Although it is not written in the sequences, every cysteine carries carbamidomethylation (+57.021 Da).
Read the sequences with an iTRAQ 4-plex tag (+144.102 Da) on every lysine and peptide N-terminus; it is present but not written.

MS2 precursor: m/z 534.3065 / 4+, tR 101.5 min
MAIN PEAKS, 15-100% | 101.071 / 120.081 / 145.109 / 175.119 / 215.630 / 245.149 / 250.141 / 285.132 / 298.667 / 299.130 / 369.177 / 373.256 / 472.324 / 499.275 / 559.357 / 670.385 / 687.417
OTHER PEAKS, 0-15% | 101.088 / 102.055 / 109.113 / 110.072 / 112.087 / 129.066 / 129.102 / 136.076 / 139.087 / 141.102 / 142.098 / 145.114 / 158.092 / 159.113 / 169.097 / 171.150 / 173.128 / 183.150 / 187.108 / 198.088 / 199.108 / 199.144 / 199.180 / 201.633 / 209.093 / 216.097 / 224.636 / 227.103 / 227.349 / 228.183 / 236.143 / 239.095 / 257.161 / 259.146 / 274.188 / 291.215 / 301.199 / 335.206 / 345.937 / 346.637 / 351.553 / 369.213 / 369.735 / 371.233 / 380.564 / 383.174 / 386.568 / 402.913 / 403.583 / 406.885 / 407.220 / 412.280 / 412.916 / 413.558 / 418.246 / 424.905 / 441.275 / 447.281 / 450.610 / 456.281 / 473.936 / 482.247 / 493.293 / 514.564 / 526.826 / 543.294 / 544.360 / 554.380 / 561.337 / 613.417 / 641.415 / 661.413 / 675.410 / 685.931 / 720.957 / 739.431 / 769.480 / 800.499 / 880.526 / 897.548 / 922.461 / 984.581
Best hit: ERS(+79.97)PALKSPLQSVVVR
Confidence: very high
Runners-up: none
Modified residues: phosphorylation on S3
Elemental formula: C85[13C]6H161N26[15N]2O28P
Calculated mass: 2133.1915 Da
Error: +2.5 ppm
Backbone bonds with an ion: 13 of 15
Protein: Thyroid hormone receptor-associated protein 3 (Thrap3, Q569Z6)
Residues: 246-261
Organism: Mus musculus
Measured neutral mass: 2133.197 Da
Matched peaks:
101.071 → Q immonium
102.055 → E immonium
112.087 → R-NH3 immonium
141.102 → PA-CO internal
145.109 → tag ion
158.092 → y1-NH3
159.113 → SV-CO internal
169.097 → PA internal
171.150 → VV-CO internal
175.119 → y1
187.108 → SV internal
198.088 → QS-H2O internal
199.144 → VV internal
215.630 → b2²⁺
216.097 → QS internal
250.141 → b3-H3PO4²⁺
257.161 → y2-NH3
274.188 → y2
298.667 → b4-H3PO4²⁺
299.130 → b3²⁺
335.206 → y6-H2O²⁺
373.256 → y3
383.174 → b5²⁺
472.324 → y4
499.275 → b3-H3PO4
526.826 → b7-H3PO4²⁺
544.360 → ALKS internal
554.380 → PALK internal
559.357 → y5
641.415 → PALKS internal
670.385 → y6-NH3
675.410 → b10-H3PO4²⁺
687.417 → y6
720.957 → y12²⁺
769.480 → y13²⁺
800.499 → y7
880.526 → y8-NH3
897.548 → y8
984.581 → y9

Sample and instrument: Sample species: Mus musculus. Conditions of this sample: material: primary astrocytes; extract: singly phosphorylated peptides; fraction: 2. Digestion: trypsin. Which instrument? Q Exactive.